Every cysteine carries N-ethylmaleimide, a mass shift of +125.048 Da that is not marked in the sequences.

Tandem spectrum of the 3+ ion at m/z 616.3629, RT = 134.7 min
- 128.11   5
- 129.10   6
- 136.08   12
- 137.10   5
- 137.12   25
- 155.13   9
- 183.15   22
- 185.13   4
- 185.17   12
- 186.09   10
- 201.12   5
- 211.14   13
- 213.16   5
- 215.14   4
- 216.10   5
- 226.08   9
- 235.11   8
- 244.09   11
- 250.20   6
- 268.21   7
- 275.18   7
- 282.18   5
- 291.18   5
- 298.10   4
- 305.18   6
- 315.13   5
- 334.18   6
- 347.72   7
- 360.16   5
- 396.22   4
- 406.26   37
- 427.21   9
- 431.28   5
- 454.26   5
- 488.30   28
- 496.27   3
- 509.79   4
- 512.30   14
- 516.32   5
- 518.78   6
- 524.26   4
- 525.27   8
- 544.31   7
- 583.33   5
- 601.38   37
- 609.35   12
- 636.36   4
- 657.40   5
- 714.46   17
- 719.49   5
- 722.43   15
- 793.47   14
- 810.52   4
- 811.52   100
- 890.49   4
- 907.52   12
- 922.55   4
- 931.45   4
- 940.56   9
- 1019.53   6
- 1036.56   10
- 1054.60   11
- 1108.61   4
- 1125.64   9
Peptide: LK(+8)DFPIANEPILGYLK(+8) (prob. 0.99)
Modified residues: a heavy SILAC label on K2 and a heavy SILAC label on K16 | Formula: C76[13C]12H139N15[15N]4O23 | Precursor mass error: +5.1 ppm | Protein match: Multifunctional fusion protein (P5CDh1, Q8T3P0) | Residues: 36-51 | Taxon: Drosophila melanogaster | Observed mass: 1846.067 Da | Order not shown by the fragments: L1-K2, D3-F4
Ion assignments:
  136.08 immonium Y
  137.12 y1-H2O
  155.13 y1
  183.15 internal PI-CO
  185.13 internal IA
  186.09 internal AN
  211.14 internal PI
  216.10 internal NE-CO
  226.08 internal NE-H2O
  244.09 internal NE
  250.20 b2
  268.21 y2
  282.18 internal PIA
  305.18 b5^2
  315.13 internal ANE
  334.18 internal LGY
  360.16 internal DFP
  396.22 internal PIAN
  406.26 y7^2
  431.28 y3
  454.26 b8^2
  488.30 y4
  512.30 b4
  518.78 b9^2
  525.27 internal PIANE
  544.31 internal PILGY
  601.38 y5
  609.35 b5
  657.40 internal PILGYL
  714.46 y6
  722.43 b6
  793.47 b7
  811.52 y7
  890.49 b8-NH3
  907.52 b8
  922.55 y8-H2O
  940.56 y8
  1019.53 b9-NH3
  1036.56 b9
  1054.60 y9
  1108.61 y10-NH3
  1125.64 y10

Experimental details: Taxon: Drosophila melanogaster. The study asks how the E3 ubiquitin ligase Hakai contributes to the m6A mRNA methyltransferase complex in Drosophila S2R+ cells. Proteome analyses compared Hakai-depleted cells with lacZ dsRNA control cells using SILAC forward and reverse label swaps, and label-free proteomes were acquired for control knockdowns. The digestion used trypsin. Mass spectrometer: Q Exactive Plus. Fragmentation method: HCD.